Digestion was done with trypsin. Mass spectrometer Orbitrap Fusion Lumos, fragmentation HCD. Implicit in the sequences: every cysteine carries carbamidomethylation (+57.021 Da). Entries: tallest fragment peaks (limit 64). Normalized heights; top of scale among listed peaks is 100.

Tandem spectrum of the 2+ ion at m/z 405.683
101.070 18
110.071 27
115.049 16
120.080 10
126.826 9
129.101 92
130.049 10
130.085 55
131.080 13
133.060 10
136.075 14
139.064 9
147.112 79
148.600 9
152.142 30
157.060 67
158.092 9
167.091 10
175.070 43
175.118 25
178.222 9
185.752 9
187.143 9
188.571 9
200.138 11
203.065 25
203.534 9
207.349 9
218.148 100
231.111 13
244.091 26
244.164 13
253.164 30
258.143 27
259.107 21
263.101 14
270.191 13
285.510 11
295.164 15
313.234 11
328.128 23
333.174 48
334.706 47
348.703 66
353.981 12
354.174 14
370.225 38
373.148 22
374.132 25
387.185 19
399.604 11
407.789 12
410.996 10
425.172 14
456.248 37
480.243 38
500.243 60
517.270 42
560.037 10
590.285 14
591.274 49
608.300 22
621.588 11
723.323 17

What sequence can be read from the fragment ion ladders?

The 2+ precursor ion, m/z 405.683, has neutral mass 809.351 Da.

The y ladder begins at 19.018 (water plus a proton) and is read from the C-terminus:
y1 147.112: +128.094 = K
y2 218.148: +71.036 = A
y3 333.174: +115.026 = D
y4 480.243: +147.069 = F
y5 608.300: +128.057 = Q
y6 723.323: +115.023 = D
From the final y ion to the full peptide (MH+): 87.04 = S

The matched peptide reads SDQFDAK and has a calculated mass of 809.356 Da.

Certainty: 0.99
Peak annotations:
ion	m/z
y2	218.148
y1-H2O	129.101
y1	147.112
y1-NH3	130.085
y5-NH3	591.274
y3	333.174
a2	175.070
y4	480.243
b2	203.065
y5	608.300
immonium Q	101.070
y6	723.323
y5-H2O	590.285
y2-H2O	200.138
immonium F	120.080